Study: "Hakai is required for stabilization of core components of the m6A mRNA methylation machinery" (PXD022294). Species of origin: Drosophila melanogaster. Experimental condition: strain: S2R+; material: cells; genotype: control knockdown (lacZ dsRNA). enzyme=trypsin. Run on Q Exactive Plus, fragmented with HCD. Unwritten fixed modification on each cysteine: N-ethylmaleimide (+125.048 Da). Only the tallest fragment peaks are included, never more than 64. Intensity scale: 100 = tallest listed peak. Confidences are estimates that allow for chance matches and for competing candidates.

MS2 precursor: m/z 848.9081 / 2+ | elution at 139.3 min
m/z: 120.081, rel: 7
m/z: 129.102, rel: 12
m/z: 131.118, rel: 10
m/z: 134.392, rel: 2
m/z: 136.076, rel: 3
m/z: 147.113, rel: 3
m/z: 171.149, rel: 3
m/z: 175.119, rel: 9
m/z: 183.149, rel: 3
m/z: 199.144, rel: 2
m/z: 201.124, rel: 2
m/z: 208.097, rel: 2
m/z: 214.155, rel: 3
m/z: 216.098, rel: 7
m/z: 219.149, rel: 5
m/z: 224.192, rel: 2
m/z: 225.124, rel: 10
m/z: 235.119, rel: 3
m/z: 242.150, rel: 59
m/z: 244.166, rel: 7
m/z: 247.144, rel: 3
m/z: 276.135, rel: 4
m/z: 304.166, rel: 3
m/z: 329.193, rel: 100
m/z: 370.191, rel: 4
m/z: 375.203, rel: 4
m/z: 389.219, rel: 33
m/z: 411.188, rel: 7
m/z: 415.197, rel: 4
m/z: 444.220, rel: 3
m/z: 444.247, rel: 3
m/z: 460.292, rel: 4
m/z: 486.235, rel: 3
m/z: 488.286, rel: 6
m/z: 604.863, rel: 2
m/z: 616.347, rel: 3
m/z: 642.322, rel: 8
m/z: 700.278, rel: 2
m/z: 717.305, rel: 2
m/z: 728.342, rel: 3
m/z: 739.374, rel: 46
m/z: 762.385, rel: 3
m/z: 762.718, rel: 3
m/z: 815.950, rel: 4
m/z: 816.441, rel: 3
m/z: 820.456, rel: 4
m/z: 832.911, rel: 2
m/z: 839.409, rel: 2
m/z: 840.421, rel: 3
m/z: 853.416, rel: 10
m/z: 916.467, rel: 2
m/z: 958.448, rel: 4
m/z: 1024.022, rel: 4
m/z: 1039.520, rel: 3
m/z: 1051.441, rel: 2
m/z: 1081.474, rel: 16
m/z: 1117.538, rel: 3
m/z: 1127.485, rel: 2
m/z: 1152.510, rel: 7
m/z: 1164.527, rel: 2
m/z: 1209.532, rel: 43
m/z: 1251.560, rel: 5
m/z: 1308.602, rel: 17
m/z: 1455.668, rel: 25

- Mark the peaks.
  120.08 Imm-F, 175.12 y1, 214.16 a2, 219.15 internal FV-CO, 225.12 b2-NH3, 242.15 b2, 247.14 internal FV, 276.14 internal QF, 304.17 internal FVG, 329.19 y3, 370.19 y7 2+, 375.20 internal QFV, 389.22 b3, 411.19 internal PPTD, 444.22 y4, 460.29 a4, 488.29 b4, 616.35 b6, 642.32 y6, 728.34 y13 2+, 739.37 y7, 853.42 y8, 958.45 b8, 1081.47 y9, 1152.51 y10, 1209.53 y11, 1308.60 y12, 1455.67 y13

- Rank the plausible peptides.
  1) IQFVGACNPPTDPGR (prob. 0.99)

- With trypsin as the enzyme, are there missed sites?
  No, none.

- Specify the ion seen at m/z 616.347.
  The peak at m/z 616.347 belongs to b6, i.e. the first 6 residues (IQFVGA), charge 1+.